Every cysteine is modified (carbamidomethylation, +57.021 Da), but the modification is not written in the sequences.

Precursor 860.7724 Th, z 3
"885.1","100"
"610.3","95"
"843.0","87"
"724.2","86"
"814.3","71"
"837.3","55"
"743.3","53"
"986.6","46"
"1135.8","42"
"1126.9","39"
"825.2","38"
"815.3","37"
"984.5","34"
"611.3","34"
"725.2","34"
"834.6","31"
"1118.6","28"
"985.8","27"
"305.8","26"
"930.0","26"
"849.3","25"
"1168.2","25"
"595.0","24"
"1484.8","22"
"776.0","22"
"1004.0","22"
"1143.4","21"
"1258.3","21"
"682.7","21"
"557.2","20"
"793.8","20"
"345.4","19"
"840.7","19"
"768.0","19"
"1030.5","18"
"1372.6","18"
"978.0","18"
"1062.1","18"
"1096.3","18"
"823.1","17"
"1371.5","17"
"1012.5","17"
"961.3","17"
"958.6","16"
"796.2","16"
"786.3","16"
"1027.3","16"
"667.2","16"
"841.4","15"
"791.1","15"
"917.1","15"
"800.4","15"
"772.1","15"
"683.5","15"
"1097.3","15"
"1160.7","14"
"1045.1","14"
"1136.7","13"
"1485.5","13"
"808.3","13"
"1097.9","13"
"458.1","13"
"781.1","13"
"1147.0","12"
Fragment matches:
- y3, 345.4
- y6, 610.3
- y6^2, 305.8
- y7, 724.2
- y11, 1096.3
- y15^2, 776.0
- y21^2, 1062.1
- y22^2, 1135.8
- b3, 458.1
- b4, 557.2
- b9, 1030.5
- b10, 1143.4
- b12, 1371.5
- b13, 1484.8
- b13^2, 743.3
- b14^2, 786.3
- b18^2, 985.8
- b21^2, 1118.6
- b22^2, 1168.2
- b15-H2O^2, 834.6
- y20^2 or b9-H2O, 1012.5
- y6+i, 611.3
- y7+i, 725.2
- y11+i, 1097.3
- b12+i, 1372.6
Proposed sequence: FYFVSSADLLDILSNGNNPPAVAR
Est. probability: 99%
Modified residues: none; Elemental formula: C117H178N30O36; Monoisotopic mass: 2579.3020 Da; Bonds covered: 12 of 23; Neutral mass: 2579.295 Da; Residues whose order the peaks leave open: F1-Y2, S5-L9, D11-I12, N15-N17, P19-A21, A23-R24

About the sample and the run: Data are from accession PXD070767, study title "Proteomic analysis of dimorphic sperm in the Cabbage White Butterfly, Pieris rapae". The sample material stems from Pieris rapae rapae. Sample details: health: wild-caught adult male. Protease: trypsin. Spectra were recorded on Orbitrap Fusion Lumos using CID fragmentation. Expect fragment mass errors of up to 0.5 m/z.